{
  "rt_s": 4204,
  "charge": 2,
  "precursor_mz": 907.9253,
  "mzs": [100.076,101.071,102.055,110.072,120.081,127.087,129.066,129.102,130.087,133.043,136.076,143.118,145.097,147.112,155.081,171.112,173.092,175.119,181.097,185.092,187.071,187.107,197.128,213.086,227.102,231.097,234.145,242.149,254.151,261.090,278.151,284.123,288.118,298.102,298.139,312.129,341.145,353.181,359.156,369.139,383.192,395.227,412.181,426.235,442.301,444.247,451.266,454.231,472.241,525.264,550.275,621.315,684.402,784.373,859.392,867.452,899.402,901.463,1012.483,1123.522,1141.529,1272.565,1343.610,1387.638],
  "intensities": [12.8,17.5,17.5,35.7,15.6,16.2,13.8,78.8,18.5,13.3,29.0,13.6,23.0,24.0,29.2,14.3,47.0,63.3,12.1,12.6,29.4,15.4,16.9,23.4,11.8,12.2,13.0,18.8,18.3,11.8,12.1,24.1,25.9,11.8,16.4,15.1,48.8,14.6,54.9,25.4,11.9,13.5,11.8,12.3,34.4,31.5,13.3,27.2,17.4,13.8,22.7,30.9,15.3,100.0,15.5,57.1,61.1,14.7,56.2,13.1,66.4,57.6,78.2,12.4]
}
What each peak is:
m/z 175.119: y1 +R
m/z 550.275: y4 +SC[Carbamidomethyl]K
m/z 621.315: y5 +A
m/z 784.373: y6 +Y
m/z 899.402: y7 +D
m/z 1012.483: y8 +I
m/z 1141.529: y9 +E
m/z 1272.565: y10 +M
m/z 1343.610: y11 +A
m/z 173.092: b2 +AT
m/z 359.156: b4 +EG
m/z 472.241: b5 +I
m/z 1123.522: y9-H2O
m/z 155.081: b2-H2O
m/z 284.123: b3-H2O
m/z 341.145: b4-H2O
m/z 454.231: b5-H2O
m/z 525.264: b6-H2O
m/z 145.097: a2
m/z 444.247: a5
m/z 143.118: int GI-CO
m/z 171.112: int GI
m/z 187.071: int EG
m/z 213.086: int TE-H2O
m/z 231.097: int TE
m/z 242.149: int GIA
m/z 261.090: int ME
m/z 288.118: int TEG
m/z 102.055: immonium E
m/z 133.043: immonium C(cam)
m/z 136.076: immonium Y
Possible identities:
1) ATEGIAMEIDYASC[Carbamidomethyl]KR, almost certain, 99%
Elemental formula: C75H123N21O27S2
Precursor error: +1.2 ppm
Intensity explained: 63%
Bond coverage: 11 of 15
Taxon: Homo sapiens
Stretches of unproven order: A1-T2, E3-G4, S13-K15

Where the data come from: Sample species: Homo sapiens. Experimental condition: material: peripheral blood mononuclear cells; treatment: inflammatory stimulation; extract: nuclear proteins; method: Q Exactive LC-MS/MS. Enzyme: trypsin. Tandem mass spectra were obtained by HCD.